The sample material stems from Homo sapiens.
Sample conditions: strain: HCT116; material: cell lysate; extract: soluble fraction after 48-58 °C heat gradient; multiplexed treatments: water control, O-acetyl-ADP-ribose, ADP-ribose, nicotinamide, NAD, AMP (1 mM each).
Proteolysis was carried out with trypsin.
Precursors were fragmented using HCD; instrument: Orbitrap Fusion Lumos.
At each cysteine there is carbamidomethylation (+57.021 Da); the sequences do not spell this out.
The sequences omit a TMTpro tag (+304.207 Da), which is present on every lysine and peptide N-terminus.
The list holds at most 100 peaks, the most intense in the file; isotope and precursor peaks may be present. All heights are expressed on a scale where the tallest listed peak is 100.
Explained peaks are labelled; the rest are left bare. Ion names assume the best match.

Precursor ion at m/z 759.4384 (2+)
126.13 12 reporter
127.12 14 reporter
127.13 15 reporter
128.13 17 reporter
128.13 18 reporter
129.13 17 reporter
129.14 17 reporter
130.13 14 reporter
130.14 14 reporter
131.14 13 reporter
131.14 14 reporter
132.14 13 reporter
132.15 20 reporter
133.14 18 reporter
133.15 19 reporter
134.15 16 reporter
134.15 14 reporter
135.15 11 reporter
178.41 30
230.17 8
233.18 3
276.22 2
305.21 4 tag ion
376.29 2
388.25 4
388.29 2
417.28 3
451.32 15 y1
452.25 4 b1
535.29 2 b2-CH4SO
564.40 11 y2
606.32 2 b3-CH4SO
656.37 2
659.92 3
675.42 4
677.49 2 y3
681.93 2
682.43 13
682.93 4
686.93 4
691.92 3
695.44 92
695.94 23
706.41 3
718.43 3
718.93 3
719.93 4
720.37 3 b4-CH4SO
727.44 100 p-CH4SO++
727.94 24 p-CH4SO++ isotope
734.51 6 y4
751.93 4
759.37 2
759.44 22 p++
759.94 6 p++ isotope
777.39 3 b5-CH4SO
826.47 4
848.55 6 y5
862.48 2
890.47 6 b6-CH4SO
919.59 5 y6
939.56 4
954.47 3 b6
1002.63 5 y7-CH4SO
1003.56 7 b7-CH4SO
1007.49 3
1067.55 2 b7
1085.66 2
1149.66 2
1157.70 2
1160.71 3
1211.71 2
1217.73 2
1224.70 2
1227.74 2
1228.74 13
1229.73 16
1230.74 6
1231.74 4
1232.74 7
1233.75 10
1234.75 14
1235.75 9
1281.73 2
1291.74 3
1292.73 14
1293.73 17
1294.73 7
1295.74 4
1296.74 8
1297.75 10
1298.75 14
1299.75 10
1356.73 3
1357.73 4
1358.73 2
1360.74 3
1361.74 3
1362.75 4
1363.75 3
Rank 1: M(+15.99)M(+15.99)ANGILK (very likely, 90%)
Backbone bonds with an ion: 7 of 7